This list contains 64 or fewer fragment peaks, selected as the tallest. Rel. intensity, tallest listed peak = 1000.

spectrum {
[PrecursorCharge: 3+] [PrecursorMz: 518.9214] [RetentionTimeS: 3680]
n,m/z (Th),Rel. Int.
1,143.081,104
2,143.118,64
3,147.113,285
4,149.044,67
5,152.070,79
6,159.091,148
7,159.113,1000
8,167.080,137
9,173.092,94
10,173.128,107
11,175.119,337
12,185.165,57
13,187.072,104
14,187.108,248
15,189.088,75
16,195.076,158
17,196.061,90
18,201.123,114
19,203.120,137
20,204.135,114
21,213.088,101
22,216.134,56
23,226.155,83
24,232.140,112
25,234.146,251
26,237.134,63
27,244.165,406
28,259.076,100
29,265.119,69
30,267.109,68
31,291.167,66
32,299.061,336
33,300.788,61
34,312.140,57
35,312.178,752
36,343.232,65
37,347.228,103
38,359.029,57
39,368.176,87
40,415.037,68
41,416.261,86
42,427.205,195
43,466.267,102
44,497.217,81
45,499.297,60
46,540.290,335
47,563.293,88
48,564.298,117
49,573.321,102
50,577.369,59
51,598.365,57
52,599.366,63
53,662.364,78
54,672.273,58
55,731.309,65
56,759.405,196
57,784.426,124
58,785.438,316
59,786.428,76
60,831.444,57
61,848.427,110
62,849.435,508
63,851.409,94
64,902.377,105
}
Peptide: MVHEYANGLLDHR, very strong, 99%
Molecular formula: C67H103N21O20S | Monoisotopic mass: 1553.7409 Da | Precursor error: +0.9 ppm | Explained intensity: 21% | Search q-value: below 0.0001 | Protein match: Apolipoprotein B-100 (Apob, Q7TMA5) | Protein's organism: Rattus norvegicus | Measured neutral mass: 1553.742 Da
Ions assigned:
* 175.119 = y1+
* 203.120 = a2+
* 312.178 = y2+
* 368.176 = b3+
* 427.205 = y3+
* 497.217 = b4+
* 540.290 = y4+
* 902.377 = b8+

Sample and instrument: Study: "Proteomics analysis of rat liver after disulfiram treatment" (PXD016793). The analysed material came from Rattus norvegicus. Recorded for this sample: strain: Sprague-Dawley; material: liver; treatment: disulfiram; dose: 100 mg/kg body weight; medium: standard diet; time: 12 weeks. Digestion protease: trypsin. The fragmentation method was HCD, and the measurements were made on Q Exactive.